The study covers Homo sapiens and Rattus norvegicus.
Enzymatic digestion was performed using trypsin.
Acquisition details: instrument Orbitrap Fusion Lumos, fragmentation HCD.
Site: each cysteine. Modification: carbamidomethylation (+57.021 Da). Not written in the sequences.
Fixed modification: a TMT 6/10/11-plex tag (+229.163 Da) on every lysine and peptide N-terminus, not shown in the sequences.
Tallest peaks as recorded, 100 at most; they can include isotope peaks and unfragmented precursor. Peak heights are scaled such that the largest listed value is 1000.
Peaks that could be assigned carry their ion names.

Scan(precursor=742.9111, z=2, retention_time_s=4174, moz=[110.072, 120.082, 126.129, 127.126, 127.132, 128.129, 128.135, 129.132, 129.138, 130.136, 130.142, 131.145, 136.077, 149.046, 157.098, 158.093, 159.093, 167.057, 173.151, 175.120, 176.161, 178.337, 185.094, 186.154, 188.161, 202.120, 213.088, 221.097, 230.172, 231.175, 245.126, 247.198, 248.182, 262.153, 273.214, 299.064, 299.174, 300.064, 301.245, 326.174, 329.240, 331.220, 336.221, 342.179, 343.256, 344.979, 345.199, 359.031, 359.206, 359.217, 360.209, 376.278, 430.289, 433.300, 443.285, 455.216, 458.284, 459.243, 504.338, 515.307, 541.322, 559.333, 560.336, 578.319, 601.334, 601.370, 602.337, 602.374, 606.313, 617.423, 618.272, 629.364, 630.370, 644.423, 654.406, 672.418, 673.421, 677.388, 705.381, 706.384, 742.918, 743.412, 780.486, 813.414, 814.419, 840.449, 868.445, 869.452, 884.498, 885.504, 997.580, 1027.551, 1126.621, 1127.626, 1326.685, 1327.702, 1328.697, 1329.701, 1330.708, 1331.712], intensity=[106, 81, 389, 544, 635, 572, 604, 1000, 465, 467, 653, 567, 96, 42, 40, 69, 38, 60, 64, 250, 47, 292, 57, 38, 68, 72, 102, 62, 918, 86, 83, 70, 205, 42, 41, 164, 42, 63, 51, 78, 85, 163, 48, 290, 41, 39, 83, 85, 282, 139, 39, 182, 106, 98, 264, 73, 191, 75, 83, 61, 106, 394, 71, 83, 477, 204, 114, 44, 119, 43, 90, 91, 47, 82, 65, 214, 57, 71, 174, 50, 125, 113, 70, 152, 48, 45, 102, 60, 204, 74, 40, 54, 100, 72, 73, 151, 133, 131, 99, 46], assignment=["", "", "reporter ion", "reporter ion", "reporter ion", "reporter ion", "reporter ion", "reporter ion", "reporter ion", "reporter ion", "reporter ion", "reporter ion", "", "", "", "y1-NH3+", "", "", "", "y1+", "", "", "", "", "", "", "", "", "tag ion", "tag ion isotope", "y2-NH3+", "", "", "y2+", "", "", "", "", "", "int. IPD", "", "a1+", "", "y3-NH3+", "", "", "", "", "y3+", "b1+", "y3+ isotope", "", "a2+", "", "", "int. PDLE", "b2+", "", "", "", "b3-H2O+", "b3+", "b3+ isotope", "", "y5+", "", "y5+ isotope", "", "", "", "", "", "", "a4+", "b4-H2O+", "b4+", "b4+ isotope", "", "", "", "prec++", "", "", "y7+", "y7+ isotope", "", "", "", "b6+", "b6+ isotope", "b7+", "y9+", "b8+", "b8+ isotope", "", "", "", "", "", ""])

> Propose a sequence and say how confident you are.
#1 EVTIPDLEPSR [0.99]

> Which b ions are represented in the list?
b1, b2, b3, b4, b6, b7 and b8.